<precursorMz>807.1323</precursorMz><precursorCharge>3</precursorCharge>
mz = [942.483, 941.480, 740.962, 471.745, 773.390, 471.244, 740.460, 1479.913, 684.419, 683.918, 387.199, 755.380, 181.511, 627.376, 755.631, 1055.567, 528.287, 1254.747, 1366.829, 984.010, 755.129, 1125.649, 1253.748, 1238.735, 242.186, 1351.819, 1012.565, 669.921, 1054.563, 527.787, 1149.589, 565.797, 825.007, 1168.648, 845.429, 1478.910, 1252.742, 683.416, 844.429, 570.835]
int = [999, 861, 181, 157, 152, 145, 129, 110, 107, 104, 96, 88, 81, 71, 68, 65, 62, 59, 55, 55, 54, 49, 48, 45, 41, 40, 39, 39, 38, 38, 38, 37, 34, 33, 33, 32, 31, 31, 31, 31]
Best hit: LLKPAGGLVQGFALLPAPSAGASGAR
Match confidence: 0.60
Other candidates: -
Measured neutral mass: 2418.375 Da
Annotated peaks: 387.199 = y(9)++; 471.244 = y(11)++; 471.745 = y(11)++ M+1; 527.787 = y(12)++; 683.416 = b(14)++; 755.380 = y(9)-H2O+; 773.390 = y(9)+; 844.429 = y(10)+; 845.429 = y(10)+ M+1; 941.480 = y(11)+; 942.483 = y(11)+ M+1; 1054.563 = y(12)+; 1252.742 = b(13)+; 1478.910 = b(15)+

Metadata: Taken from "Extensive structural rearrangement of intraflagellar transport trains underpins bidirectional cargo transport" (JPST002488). The sample was taken from Chlamydomonas reinhardtii. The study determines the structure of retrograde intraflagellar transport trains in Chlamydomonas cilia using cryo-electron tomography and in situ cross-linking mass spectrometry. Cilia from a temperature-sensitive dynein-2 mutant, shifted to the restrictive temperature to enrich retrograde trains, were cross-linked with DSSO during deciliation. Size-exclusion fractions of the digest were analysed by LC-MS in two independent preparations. Recorded for this sample: strain: CC-4422 (dhc1b-3, mt+); genotype: dhc1b-3 temperature-sensitive dynein-2 heavy chain mutant; material: cilia; treatment: 34 °C for 10 hours, in situ DSSO cross-linking; medium: Tris-acetate-phosphate (TAP); extract: DSSO cross-linked peptides, size exclusion chromatography fraction; fraction: SEC A4. The digestion used trypsin. The instrument used was Orbitrap Eclipse.